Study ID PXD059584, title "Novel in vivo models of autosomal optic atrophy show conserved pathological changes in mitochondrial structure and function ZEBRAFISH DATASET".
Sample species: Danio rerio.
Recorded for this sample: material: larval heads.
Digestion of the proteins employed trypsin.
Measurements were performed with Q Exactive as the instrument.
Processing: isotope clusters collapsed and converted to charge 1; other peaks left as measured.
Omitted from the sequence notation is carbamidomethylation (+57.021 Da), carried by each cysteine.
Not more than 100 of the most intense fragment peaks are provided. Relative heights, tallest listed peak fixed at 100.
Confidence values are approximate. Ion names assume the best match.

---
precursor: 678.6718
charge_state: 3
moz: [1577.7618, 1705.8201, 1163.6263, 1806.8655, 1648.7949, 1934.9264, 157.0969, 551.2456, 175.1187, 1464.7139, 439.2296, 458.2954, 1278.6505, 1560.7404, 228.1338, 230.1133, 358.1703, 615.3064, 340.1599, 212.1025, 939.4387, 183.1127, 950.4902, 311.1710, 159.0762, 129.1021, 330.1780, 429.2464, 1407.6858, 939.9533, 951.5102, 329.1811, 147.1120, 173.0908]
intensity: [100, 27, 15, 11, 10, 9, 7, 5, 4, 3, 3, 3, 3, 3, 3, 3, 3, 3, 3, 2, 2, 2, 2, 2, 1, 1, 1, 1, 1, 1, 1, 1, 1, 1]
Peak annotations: 129.1021 = a_2, 157.0969 = b_2, 159.0762 = int TG, 173.0908 = int AT, 175.1187 = y_1, 212.1025 = int GAT-H2O, 228.1338 = b_3, 230.1133 = int GAT, 311.1710 = b_4-H2O, 329.1811 = b_4, 439.2296 = b_6-H2O, 1163.6263 = y_12, 1278.6505 = y_13, 1407.6858 = y_14, 1464.7139 = y_15, 1560.7404 = y_16-NH3, 1577.7618 = y_16, 1648.7949 = y_17, 1705.8201 = y_18, 1806.8655 = y_19, 1934.9264 = y_21
Candidate: VGATGAP[Oxidation]GEDGRP[Oxidation]GPP[Oxidation]GPLGAR
Confidence: weak, 60%
Other contenders: -
Precursor neutral mass: 2032.994 Da